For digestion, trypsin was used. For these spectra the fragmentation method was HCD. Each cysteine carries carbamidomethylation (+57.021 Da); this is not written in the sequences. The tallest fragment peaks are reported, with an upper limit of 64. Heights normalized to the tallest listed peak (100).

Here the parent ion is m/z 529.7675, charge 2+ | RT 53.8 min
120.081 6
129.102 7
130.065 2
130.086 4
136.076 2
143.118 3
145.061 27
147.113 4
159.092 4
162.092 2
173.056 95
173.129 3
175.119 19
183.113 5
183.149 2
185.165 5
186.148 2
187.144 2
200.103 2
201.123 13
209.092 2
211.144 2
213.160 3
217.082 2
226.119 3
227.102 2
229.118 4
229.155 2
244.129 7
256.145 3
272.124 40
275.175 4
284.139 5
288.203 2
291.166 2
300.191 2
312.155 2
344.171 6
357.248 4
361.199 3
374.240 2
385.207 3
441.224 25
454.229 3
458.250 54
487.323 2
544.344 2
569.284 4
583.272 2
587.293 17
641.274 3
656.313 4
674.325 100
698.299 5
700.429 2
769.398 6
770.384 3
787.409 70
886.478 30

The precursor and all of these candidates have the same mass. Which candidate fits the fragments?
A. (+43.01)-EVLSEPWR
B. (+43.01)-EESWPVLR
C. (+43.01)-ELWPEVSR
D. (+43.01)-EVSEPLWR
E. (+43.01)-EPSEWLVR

A ((+43.01)-EVLSEPWR). b and y ion matches: 10 for A, 4 for B, 3 for C, 6 for D and 3 for E.

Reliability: 99%
Ion assignments: 175.119 y1; 361.199 y2; 458.250 y3; 587.293 y4; 674.325 y5; 787.409 y6; 886.478 y7; 173.056 b1; 272.124 b2; 385.207 b3; 344.171 y2-17; 441.224 y3-17; 569.284 y4-18; 656.313 y5-18; 769.398 y6-18; 770.384 y6-17; 454.229 b4-18; 583.272 b5-18; 145.061 a1; 244.129 a2; 173.129 internal LS-28; 183.113 internal LS-18; 185.165 internal VL-28; 201.123 internal LS; 209.092 internal EP-18; 213.160 internal VL; 217.082 internal SE; 227.102 internal EP; 256.145 internal PW-28; 284.139 internal PW; 300.191 internal VLS; 159.092 immonium W